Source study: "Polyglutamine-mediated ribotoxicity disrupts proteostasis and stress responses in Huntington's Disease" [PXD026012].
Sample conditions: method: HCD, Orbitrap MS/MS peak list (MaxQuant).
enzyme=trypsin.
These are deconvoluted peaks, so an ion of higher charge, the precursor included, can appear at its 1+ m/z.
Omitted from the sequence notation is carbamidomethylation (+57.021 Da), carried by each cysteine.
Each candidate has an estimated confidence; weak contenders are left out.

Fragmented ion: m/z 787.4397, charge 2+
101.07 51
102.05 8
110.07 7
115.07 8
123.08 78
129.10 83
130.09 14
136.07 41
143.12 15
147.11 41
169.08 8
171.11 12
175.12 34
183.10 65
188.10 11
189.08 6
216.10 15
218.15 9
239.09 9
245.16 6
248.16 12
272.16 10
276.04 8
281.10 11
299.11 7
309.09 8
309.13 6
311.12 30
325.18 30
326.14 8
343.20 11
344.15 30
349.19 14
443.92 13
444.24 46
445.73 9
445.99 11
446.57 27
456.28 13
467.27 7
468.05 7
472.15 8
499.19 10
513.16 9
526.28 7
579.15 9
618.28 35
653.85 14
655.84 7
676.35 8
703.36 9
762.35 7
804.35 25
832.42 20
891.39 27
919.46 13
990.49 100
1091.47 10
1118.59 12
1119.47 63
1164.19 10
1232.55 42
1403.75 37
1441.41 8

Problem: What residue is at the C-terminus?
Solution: Lysine [K].

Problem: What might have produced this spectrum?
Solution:
  AVTALKASGVQAQMAK	0.99

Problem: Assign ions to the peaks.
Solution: y10 (990.49), y1-H2O (129.10), Q immonium (101.07), y1 (147.11), y14 (1403.75), b4-H2O (325.18), y8 (832.42), int. ASG (216.10), a2 (143.12), y3 (349.19), y1-NH3 (130.09), y9 (919.46), b5 (456.28), b2 (171.11), y11 (1118.59), b4 (343.20), b3 (272.16), y2 (218.15)

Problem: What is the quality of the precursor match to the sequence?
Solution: Referenced to the computed m/z of 787.4402, the error is -0.6 ppm.

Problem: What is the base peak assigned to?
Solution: It is y10 at m/z 990.49: the last 10 residues (ASGVQAQMAK), charge 1+.